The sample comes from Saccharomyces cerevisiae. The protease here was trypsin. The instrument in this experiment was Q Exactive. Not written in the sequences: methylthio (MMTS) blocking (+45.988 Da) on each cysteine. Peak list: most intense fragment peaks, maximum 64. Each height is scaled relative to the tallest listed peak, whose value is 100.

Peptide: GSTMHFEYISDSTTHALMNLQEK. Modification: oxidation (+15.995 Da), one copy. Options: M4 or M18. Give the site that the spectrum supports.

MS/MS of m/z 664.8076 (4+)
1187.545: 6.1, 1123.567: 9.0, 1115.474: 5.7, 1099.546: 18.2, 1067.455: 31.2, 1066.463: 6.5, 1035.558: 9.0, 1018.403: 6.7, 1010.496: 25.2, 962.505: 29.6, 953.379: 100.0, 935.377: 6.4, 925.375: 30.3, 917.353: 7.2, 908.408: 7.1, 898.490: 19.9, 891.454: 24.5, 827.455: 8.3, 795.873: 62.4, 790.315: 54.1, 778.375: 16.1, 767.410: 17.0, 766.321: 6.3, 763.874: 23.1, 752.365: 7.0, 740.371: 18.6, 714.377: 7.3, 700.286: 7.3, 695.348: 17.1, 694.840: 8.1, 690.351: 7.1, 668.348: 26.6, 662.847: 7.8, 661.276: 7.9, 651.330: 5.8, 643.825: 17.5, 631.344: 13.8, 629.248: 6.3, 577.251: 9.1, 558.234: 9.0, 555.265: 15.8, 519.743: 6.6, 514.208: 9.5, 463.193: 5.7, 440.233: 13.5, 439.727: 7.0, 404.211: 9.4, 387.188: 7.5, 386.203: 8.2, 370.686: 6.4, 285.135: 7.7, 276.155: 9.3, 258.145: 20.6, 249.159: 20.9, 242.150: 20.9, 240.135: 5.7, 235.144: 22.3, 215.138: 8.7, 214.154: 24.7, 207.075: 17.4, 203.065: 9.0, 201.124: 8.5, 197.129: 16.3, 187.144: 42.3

Looking at b7 at 790.315, y14++ at 795.873 and b8 at 953.379, the match is with M18, not with M4. M18 is the modified position, so the peptide reads GSTMHFEYISDSTTHALM(+15.99)NLQEK.

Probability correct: 99%
Fragment assignments: int IS 201.124, int SD 203.065, int LQ-CO 214.154, int LQ 242.150, y2-H2O 258.145, y2 276.155, int HF 285.135, y3-H2O 386.203, y3-NH3 387.188, y3 404.211, b5 514.208, b10++ 577.251, y5 631.344, y11++ 651.330, b6 661.276, y12-CH4SO++ 662.847, y12++ 694.840, y6-CH4SO 714.377, y13++ 752.365, y14-CH4SO++ 763.874, y6 778.375, b7 790.315, y14++ 795.873, y7-CH4SO 827.455, y7 891.454, b8-H2O 935.377, b8 953.379, y8 962.505, y9-CH4SO 1035.558, b9 1066.463, y9 1099.546